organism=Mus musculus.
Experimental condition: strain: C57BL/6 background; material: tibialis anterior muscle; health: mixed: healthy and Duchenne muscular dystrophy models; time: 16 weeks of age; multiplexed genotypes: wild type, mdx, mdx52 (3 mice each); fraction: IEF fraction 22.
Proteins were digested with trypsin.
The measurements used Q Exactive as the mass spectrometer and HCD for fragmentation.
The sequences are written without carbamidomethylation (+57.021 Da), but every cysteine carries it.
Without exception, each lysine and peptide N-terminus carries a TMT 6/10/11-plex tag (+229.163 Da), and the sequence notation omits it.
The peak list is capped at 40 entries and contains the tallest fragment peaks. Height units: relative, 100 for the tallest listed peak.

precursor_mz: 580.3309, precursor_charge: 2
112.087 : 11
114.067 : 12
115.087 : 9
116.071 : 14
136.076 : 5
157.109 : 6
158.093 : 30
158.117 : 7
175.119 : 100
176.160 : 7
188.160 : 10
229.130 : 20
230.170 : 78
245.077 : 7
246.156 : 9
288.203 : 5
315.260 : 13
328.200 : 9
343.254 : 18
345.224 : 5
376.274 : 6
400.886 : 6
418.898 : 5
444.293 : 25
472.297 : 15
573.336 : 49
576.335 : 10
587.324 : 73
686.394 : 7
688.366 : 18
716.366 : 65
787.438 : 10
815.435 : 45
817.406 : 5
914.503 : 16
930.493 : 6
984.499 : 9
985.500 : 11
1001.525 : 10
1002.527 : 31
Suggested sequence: LEDEVVAR
Est. probability: 0.99
Not ruled out: nothing close
Formula: C47[13C]4H87N12[15N]O17
Monoisotopic mass: 1158.6447 Da
Precursor error: +2.2 ppm
Backbone bonds with an ion: 7 of 7
Neutral mass: 1158.647 Da
Order not fixed by the main ion series: none
Interpreted peaks:
* 175.12 = y1
* 246.16 = y2
* 345.22 = y3
* 444.29 = y4
* 573.34 = y5
* 688.37 = y6
* 817.41 = y7
* 343.25 = b1
* 472.30 = b2
* 587.32 = b3
* 716.37 = b4
* 815.44 = b5
* 914.50 = b6
* 157.11 = y1-H2O
* 158.09 = y1-NH3
* 229.13 = y2-NH3
* 328.20 = y3-NH3
* 315.26 = a1
* 787.44 = a5
* 245.08 = int. ED
* 112.09 = imm. R-NH3
* 230.17 = cleaved tag